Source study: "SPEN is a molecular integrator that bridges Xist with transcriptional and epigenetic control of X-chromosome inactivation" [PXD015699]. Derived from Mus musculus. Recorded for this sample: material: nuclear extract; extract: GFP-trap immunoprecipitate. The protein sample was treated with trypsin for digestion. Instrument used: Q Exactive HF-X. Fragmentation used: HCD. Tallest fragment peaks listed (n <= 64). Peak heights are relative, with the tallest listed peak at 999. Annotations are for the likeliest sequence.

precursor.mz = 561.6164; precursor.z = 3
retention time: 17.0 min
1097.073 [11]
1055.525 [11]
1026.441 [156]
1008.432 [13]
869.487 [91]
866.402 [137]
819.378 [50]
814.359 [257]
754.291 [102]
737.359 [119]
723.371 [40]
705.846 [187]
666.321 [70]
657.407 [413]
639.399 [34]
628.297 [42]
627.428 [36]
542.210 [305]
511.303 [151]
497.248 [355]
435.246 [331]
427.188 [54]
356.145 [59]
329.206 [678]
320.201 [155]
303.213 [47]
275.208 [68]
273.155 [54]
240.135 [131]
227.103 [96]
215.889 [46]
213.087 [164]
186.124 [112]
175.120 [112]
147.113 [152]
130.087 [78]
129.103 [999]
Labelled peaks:
mz,ion
147.11,y1 +K
275.21,y2 +K
657.41,y5 +PRE
329.21,y5²⁺
869.49,y7 +PD
435.25,y7²⁺
705.85,y12²⁺
273.16,b3 +SGK
628.30,b6 +PEE
814.36,b8 +AD
1026.44,b10 +PD
129.10,y1-H2O
130.09,y1-NH3
639.40,y5-H2O
320.20,y5-H2O²⁺
1008.43,b10-H2O
186.12,internal GK
213.09,internal DP
227.10,internal PE
356.15,internal PEE
511.30,internal PREK
542.21,internal PEEAD
Call: SGKPEEADPDPREKK, probability 90%
PTMs: none; Formula: C70H115N21O27; Monoisotopic mass: 1681.8271 Da; Matched intensity: 78%; Bonds covered: 6 of 14; Species: Mus musculus; Neutral mass: 1681.827 Da